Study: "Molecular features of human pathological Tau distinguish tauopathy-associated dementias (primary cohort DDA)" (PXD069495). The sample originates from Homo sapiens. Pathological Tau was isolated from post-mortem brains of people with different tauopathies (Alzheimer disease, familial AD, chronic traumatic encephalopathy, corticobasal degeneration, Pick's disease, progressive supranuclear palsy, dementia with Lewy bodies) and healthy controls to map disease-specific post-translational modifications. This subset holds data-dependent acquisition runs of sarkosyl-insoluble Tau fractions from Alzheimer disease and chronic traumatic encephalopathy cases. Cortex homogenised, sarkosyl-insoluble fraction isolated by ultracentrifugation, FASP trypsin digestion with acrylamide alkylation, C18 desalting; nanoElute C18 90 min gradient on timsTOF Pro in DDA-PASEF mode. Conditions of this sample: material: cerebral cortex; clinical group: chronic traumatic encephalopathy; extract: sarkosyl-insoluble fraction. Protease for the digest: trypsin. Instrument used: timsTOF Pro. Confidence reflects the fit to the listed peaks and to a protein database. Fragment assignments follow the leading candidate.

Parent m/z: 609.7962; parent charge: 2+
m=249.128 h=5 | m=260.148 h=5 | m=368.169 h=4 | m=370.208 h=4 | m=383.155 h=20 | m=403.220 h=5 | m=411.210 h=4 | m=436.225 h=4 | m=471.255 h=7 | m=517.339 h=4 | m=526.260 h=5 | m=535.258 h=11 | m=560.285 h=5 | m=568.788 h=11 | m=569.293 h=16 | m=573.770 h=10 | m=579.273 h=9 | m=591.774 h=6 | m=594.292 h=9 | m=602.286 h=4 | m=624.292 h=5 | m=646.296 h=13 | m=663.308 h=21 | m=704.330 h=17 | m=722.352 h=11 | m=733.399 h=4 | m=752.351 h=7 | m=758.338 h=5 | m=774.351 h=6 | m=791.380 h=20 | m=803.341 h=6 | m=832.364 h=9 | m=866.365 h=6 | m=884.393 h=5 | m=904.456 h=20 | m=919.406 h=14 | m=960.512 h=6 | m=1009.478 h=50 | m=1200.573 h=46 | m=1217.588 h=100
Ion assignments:
1009.478 → y8
383.155 → b3
722.352 → y6
573.770 → y9 2+
594.292 → y5
752.351 → b6
866.365 → b7-NH3
624.292 → b5
368.169 → b6-NH3 2+
370.208 → int IQQ
Interpretation: AHC[+71.0371]IQQMTSK at M+1 85%; else QGELQQM[+15.9949]SGPK 5%
More than one peptide fits the precursor and some of the fragments.
Chemical formula: C49H84N16O16S2; Calculated monoisotopic mass: 1216.5693 Da; Bonds covered: 6 of 9; Precursor neutral mass: 1217.578 Da (M+1 peak)